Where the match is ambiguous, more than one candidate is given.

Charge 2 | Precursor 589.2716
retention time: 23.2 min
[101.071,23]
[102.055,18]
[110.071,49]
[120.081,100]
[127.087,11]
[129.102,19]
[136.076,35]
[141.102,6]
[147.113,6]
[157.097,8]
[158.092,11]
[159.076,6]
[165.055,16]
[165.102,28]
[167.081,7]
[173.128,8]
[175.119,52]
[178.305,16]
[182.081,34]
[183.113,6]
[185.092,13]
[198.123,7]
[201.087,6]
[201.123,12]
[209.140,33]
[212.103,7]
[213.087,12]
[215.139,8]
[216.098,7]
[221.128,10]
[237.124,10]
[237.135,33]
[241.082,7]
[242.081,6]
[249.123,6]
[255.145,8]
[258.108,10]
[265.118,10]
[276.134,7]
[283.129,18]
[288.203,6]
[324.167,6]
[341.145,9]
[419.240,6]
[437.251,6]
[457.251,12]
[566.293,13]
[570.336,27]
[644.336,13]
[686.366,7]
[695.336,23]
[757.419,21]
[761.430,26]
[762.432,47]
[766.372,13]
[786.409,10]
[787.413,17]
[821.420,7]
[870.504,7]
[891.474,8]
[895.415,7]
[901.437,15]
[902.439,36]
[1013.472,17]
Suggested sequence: HVSLEEAETY
Est. probability: 99%
Close rivals: none
PTMs: none
Chemical formula: C51H76N12O20
Monoisotopic mass: 1176.5299 Da
Error: -1.0 ppm
Intensity explained: 29%
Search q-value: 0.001
Protein: Ras-related protein Rab-21 (O3P69_004005, A0AAW0UIL6)
Residues: 135-144
Specificity: one end was not made by the enzyme
Stretches of unproven order: H1-V2
Annotated peaks:
| m/z | ion |
|---|---|
| 102.06 | imm. E |
| 110.07 | imm. H |
| 136.08 | imm. Y |
| 182.08 | y1 |
| 209.14 | a2 |
| 237.14 | b2 |
| 265.12 | y2-H2O |
| 283.13 | y2 |
| 324.17 | b3 |
| 419.24 | b4-H2O |
| 437.25 | b4 |
| 566.29 | b5 |
| 695.34 | b6 |
| 766.37 | b7 |
| 895.42 | b8 |

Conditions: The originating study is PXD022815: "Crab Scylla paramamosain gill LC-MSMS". organism=Scylla paramamosain. The digestion used trypsin. Data were collected with HCD fragmentation on Orbitrap Fusion Lumos.